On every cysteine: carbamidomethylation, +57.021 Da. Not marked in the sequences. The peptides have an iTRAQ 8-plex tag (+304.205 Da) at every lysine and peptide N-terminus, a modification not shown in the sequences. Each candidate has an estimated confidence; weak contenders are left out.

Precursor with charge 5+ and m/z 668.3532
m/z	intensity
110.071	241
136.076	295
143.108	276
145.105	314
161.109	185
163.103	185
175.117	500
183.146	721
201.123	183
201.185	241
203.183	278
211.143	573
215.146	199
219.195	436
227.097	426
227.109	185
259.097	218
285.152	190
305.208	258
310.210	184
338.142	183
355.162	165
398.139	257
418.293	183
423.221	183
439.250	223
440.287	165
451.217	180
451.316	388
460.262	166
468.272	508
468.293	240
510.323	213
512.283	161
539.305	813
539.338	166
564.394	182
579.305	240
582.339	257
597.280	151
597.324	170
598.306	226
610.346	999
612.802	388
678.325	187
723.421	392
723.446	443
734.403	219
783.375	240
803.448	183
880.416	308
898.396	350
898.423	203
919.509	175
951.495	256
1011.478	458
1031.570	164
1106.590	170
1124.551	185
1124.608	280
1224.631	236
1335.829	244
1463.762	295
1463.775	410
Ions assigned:
110.071 → Imm-H
136.076 → Imm-Y
175.117 → y1
285.152 → internal NGL
305.208 → whole tag
310.210 → internal LVP
355.162 → y6-NH3++
439.250 → internal PIVE
440.287 → a1
468.272 → b1
539.305 → b2
579.305 → y5-H2O
610.346 → b3
723.446 → b4
783.375 → y7
898.396 → y8
951.495 → y17++
1011.478 → y9
1124.551 → y10
1224.631 → b9
1463.762 → y13
Possible sequences:
- YAAISQDNGLVPIVEPEILLDGEHGIDR (confidence 90%)
Molecular formula: C141[13C]7H237N38[15N]O48
Error: -6.4 ppm
Explained intensity: 40%
Bonds covered: 12 of 27
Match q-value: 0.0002
Observed mass: 3336.730 Da
Order taken from the database: S5-G9, L10-V11, P12-E15, P16-I18, G22-D27

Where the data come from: Biological source: Arachis hypogaea. Sample details: run type: fraction series; material: shell; extract: high-pH reversed-phase peptide fraction; itraq channels: mixed treatment conditions. The sample was digested using trypsin. The instrument was TripleTOF 5600.